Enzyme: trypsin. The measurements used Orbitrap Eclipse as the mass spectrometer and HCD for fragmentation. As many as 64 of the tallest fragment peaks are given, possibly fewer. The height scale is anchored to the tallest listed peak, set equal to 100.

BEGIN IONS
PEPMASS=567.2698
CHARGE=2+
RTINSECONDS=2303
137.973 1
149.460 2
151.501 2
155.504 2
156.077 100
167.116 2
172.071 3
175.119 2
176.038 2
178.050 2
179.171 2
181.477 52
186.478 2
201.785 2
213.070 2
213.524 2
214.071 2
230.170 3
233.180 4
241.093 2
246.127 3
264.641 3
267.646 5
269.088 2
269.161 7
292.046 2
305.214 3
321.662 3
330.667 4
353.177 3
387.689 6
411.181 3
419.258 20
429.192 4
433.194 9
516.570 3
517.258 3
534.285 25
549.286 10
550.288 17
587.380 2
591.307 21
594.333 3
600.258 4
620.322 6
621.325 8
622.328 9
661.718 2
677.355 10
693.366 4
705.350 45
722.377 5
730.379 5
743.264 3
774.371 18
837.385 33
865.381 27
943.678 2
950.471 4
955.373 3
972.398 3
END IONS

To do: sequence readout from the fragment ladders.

The neutral mass is 1132.525 Da for the 2+ precursor at m/z 567.2698.

The y ladder begins at 19.018 (water plus a proton) and is read from the C-terminus:
y1 156.077: +137.059 = H
y2 269.161: +113.084 = L/I
y3 429.192: +160.031 = C(+57.02)
y5 600.258: +171.066 = possibly G + N (order not shown)
What is left from the last y ion to MH+: 533.27 = possibly D + N, after taking off the terminal +304.21 (order not shown)

Take a proton (1.007) as the start and read the b series from the N-terminus:
b1 419.258: +418.251 = N with the terminal +304.21
b2 534.285: +115.027 = D
b3 591.307: +57.022 = G
b4 705.350: +114.043 = N
b5 865.381: +160.031 = C(+57.02)
Step from the final b ion to the whole peptide (MH+ - H2O): 250.14 = possibly H + L/I (order not shown)

This spectrum was matched to (+304.21)-NDGNC(+57.02)IH, which has a computed mass of 1132.526 Da. Telling L from I takes more than these masses.

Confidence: 0.99
Identified fragments: 156.08 (y1); 705.35 (b4); 837.39 (a5); 865.38 (b5); 534.29 (b2); 591.31 (b3); 419.26 (b1); 677.36 (a4); 269.16 (y2); 600.26 (y5); 429.19 (y3); 305.21 (whole tag); 172.07 (int. GN); 411.18 (y3-H2O); 517.26 (b2-NH3)